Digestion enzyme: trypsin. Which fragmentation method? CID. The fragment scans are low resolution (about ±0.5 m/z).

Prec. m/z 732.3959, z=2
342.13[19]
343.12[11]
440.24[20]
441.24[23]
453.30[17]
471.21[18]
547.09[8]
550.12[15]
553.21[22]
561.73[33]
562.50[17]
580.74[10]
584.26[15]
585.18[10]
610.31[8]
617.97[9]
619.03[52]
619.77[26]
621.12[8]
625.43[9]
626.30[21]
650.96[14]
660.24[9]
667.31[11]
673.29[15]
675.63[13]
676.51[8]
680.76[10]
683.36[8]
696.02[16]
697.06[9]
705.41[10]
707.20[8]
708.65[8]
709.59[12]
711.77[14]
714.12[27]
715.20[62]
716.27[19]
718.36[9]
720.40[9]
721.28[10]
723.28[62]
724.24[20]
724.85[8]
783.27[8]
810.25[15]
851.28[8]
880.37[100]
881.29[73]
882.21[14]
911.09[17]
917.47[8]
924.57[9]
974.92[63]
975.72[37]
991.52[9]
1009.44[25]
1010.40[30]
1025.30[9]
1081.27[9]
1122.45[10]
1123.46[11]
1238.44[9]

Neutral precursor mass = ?
Multiplying (m/z − 1.00728) by 2 gives a neutral mass of 1462.777 Da.

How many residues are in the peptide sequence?
Residue count: 12.

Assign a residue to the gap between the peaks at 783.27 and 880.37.
The gap amounts to 97.10; the matching residue is proline (P) at residue mass 97.05.

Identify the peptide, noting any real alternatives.
ILDIEPTEIHQR, 99%

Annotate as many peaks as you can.
- 342.13: b3
- 440.24: y3
- 553.21: y4
- 561.73: y9++
- 584.26: b5
- 619.03: y10++
- 723.28: precursor-H2O++
- 783.27: y6
- 880.37: y7
- 1009.44: y8
- 1122.45: y9

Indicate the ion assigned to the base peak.
Ion: y7. m/z: 880.37. Corresponds to the last 7 residues (PTEIHQR), charge 1+.

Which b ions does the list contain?
b3 and b5.